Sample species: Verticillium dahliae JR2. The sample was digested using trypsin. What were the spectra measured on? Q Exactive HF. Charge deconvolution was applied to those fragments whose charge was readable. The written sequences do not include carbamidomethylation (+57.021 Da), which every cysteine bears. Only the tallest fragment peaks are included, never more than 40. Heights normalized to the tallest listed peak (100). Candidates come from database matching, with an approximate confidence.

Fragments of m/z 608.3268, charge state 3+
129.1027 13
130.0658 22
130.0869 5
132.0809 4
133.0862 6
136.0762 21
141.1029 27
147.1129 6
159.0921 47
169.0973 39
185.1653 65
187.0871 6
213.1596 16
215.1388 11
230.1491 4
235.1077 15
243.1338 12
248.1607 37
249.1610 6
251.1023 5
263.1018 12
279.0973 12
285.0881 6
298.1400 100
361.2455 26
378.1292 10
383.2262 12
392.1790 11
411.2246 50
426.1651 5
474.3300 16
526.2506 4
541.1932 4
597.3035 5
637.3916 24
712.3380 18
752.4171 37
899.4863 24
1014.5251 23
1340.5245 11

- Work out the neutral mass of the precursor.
  (m/z − 1.00728) × 3 = 1821.959 Da.

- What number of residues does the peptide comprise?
  Length: 15 residues.

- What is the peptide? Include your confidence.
  LVPAELWDFDYLLTK
Conf.: 99%

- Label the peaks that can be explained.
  [(129.10, "y1-H2O"), (130.09, "y1-NH3"), (136.08, "imm Y"), (141.10, "internal PA-CO"), (147.11, "y1"), (159.09, "imm W"), (169.10, "internal PA"), (185.17, "a2"), (213.16, "b2"), (215.14, "internal LT"), (230.15, "y2-H2O"), (235.11, "internal DF-CO"), (243.13, "internal EL"), (248.16, "y2"), (251.10, "internal DY-CO"), (263.10, "internal DF"), (279.10, "internal DY"), (298.14, "internal PAE"), (361.25, "y3"), (378.13, "internal DFD"), (392.18, "internal DYL"), (411.22, "internal PAEL"), (426.17, "internal FDY"), (474.33, "y4"), (541.19, "internal DFDY"), (597.30, "internal PAELW"), (637.39, "y5"), (752.42, "y6"), (899.49, "y7"), (1014.53, "y8")]